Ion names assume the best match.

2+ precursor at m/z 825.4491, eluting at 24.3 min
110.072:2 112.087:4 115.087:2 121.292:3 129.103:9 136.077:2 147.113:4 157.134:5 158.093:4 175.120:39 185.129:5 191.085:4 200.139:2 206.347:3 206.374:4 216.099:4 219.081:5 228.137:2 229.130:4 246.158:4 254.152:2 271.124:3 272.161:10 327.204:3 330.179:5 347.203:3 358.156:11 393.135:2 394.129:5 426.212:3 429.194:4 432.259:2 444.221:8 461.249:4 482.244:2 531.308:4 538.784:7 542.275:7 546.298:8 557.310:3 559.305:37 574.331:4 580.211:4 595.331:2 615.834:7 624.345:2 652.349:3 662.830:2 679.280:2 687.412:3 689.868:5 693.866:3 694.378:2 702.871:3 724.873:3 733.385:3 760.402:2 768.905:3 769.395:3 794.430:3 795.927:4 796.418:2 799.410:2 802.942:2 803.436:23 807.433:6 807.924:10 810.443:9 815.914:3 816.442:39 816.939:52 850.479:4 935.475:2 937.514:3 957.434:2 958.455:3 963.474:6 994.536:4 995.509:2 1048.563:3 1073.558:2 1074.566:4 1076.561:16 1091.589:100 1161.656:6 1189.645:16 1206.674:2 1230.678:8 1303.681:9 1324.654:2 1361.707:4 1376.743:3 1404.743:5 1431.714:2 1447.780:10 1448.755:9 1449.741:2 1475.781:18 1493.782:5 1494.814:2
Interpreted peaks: 175.120 -> y1 +R; 246.158 -> y2 +A; 347.203 -> y3 +T; 461.249 -> y4 +N; 574.331 -> y5 +I; 687.412 -> y6 +L; 850.479 -> y7 +Y; 937.514 -> y8 +S; 994.536 -> y9 +G; 1091.589 -> y10 +P; 546.298 -> y10²⁺; 624.345 -> y11²⁺ +R; 689.868 -> y12²⁺ +M; 733.385 -> y13²⁺ +S; 768.905 -> y14²⁺ +A; 185.129 -> b2 +LA; 272.161 -> b3 +S; 559.305 -> b5 +MR; 963.474 -> b9; 482.244 -> b9²⁺; 1076.561 -> b10 +L; 538.784 -> b10²⁺; 1189.645 -> b11 +I; 595.331 -> b11²⁺; 1303.681 -> b12 +N; 652.349 -> b12²⁺; 1404.743 -> b13 +T; 702.871 -> b13²⁺; 1475.781 -> b14 +A; 158.093 -> y1-NH3; 229.130 -> y2-NH3; 330.179 -> y3-NH3; 444.221 -> y4-NH3; 557.310 -> y5-NH3; 1074.566 -> y10-NH3; 1230.678 -> y11-NH3; 615.834 -> y11-NH3²⁺; 1361.707 -> y12-NH3; 1448.755 -> y13-NH3; 724.873 -> y13-NH3²⁺; 254.152 -> b3-H2O; 542.275 -> b5-NH3; 693.866 -> b13-H2O²⁺; 157.134 -> a2; 531.308 -> a5; 935.475 -> a9; 1048.563 -> a10; 1161.656 -> a11; 1376.743 -> a13; 1447.780 -> a14; 816.442 -> parent-H2O²⁺; 816.939 -> parent-NH3²⁺; 191.085 -> internal-SM-CO; 200.139 -> internal-IN-CO; 216.099 -> internal-NT; 219.081 -> internal-SM; 228.137 -> internal-IN; 112.087 -> imm R-NH3; 136.077 -> imm Y
Top candidate: LASMRPGSYLINTAR
Match probability: 99%
PTMs: none
Elemental formula: C71H120N22O21S
Theoretical neutral mass: 1648.8719 Da
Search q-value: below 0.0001
Taxon: Nitratidesulfovibrio vulgaris
Precursor neutral mass: 1648.884 Da

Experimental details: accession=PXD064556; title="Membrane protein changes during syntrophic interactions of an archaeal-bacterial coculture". Species in the dataset: Nitratidesulfovibrio vulgaris str. Hildenborough and Methanococcus maripaludis S2. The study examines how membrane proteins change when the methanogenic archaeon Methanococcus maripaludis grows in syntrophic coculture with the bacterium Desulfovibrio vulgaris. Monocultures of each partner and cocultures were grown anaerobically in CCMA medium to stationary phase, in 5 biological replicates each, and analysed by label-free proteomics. Sample details: material: whole cells; medium: CCMA medium, anaerobic, 37 °C; time: stationary phase. Proteins were subjected to digestion with trypsin. MS instrument: Orbitrap Exploris 480 | fragmentation: HCD.